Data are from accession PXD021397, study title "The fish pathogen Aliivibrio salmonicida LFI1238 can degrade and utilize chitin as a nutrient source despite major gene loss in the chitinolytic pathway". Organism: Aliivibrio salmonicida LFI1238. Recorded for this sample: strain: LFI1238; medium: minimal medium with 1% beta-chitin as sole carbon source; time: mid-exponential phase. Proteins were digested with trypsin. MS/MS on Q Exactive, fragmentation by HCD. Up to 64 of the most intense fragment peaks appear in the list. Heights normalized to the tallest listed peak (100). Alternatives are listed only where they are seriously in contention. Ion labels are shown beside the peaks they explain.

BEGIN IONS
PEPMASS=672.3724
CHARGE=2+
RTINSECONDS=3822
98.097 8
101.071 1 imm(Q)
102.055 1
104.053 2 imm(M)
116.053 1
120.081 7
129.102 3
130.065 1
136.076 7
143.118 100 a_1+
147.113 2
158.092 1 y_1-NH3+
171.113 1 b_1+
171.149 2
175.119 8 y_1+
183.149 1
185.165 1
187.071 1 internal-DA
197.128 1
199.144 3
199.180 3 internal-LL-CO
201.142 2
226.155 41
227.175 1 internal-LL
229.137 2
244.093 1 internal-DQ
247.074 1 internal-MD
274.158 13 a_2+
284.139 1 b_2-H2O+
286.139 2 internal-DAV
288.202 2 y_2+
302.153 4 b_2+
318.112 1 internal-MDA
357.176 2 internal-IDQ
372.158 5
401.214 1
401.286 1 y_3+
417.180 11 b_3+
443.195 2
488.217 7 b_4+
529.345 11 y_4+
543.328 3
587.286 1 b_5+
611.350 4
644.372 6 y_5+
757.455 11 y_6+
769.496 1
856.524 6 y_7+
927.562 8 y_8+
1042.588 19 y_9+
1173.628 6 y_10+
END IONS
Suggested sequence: [Carbamidomethyl]-IMDAVIDQLLR
Confidence in the match: high, 90%
Elemental formula: C58H102N16O18S | Explained intensity: 70% | Neutral mass: 1342.730 Da | Stretches of unproven order: none